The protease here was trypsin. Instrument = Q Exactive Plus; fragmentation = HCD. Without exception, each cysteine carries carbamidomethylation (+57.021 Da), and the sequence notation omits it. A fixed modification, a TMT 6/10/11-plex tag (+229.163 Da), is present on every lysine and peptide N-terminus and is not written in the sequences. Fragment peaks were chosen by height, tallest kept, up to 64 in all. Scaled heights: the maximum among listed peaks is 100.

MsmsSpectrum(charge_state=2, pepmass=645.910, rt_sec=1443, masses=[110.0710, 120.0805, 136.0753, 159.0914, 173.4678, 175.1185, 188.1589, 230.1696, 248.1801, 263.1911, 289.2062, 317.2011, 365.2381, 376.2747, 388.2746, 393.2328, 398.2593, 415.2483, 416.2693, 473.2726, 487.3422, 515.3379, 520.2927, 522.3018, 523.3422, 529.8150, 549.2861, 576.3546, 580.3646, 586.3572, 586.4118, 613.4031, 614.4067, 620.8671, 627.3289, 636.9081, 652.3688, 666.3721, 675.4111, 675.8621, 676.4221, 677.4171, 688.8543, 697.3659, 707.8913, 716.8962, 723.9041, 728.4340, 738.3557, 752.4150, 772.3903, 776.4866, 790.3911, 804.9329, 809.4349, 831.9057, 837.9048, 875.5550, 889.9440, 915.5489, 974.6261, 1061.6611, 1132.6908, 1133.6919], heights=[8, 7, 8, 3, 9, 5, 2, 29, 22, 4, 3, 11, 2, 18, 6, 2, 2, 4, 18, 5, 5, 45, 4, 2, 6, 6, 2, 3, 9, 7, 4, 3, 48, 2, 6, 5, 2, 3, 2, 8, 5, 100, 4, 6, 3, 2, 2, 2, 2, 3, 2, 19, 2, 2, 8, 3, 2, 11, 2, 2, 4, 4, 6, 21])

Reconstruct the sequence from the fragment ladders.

The precursor at m/z 645.910, charge 2+, has a neutral mass of 1289.805 Da.

y fragments, read from the C-terminus, starting with one water and one proton (19.018):
y1 376.2747: +357.2569 = K(+229.16)
y2 523.3422: +147.0675 = F
y3 580.3646: +57.0224 = G
y4 677.4171: +97.0525 = P
y5 776.4866: +99.0695 = V
y6 875.5550: +99.0684 = V
y7 974.6261: +99.0711 = V
From the last y ion to the whole peptide (MH+): 316.19 = S with the terminal +229.16

b series, N-terminal residue first, counted from a proton (1.007):
b1 317.2011: +316.1938 = S with the terminal +229.16
b2 416.2693: +99.0682 = V
b3 515.3379: +99.0686 = V
b4 614.4067: +99.0688 = V
b? 915.5489: +301.1422 = an unassigned stretch
Last b ion to MH+ minus water: 357.25 = K(+229.16)

Calculated mass 1289.811 Da; matched peptide SVVVPGFK.

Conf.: almost certain, 99%
Fragment assignments: 120.0805: F immonium, 230.1696: whole tag, 289.2062: a1, 317.2011: b1, 376.2747: y1, 388.2746: a2, 398.2593: b2-H2O, 416.2693: b2, 487.3422: a3, 515.3379: b3, 523.3422: y2, 580.3646: y3, 586.4118: a4, 614.4067: b4, 636.9081: prec-H2O^2, 677.4171: y4, 776.4866: y5, 875.5550: y6, 915.5489: b7, 974.6261: y7